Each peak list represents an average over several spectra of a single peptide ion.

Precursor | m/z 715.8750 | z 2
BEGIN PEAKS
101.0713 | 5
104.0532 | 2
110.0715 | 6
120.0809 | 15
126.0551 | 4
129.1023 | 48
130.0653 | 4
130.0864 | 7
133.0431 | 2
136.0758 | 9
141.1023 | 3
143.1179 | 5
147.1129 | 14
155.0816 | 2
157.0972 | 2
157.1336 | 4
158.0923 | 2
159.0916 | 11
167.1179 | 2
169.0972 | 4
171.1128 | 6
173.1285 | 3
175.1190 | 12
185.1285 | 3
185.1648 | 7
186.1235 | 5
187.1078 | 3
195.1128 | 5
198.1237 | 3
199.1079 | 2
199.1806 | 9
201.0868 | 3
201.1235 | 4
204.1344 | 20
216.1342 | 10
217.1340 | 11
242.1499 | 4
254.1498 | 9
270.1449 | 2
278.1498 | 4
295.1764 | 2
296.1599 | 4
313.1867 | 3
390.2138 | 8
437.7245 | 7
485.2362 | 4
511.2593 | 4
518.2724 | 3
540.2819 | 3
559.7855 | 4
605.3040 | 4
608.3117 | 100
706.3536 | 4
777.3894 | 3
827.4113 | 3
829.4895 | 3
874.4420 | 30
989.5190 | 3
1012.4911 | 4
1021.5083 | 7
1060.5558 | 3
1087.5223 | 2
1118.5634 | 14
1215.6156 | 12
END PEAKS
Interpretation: SKPPFPATSGAWGK
Probability: 0.99
Modifications: none
Molecular formula: C67H99N17O18
Bond coverage: 11 of 13
Species: Escherichia coli
Peak identities: 608.3117 -> y12++, 129.1023 -> y1-H2O, 874.4420 -> y9, 204.1344 -> y2, 120.0809 -> F immonium, 1118.5634 -> y11, 147.1129 -> y1, 1215.6156 -> y12, 159.0916 -> W immonium, 216.1342 -> b2, 390.2138 -> y3, 1021.5083 -> y10, 130.0864 -> y1-NH3, 437.7245 -> y9++, 186.1235 -> y2-H2O, 195.1128 -> internal-PP, 706.3536 -> y7, 485.2362 -> internal-PATSGA, 605.3040 -> y6, 296.1599 -> b3-NH3, 559.7855 -> y11++, 169.0972 -> internal-PA, 511.2593 -> y10++, 313.1867 -> b3, 777.3894 -> y8, 198.1237 -> b2-H2O, 141.1023 -> internal-PA-CO, 518.2724 -> y5, 187.1078 -> y2-NH3, 540.2819 -> b5-NH3, 199.1079 -> b2-NH3, 295.1764 -> b3-H2O, 167.1179 -> internal-PP-CO, 270.1449 -> internal-PAT

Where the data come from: The sample was obtained from Escherichia coli. Ions fragmented via HCD.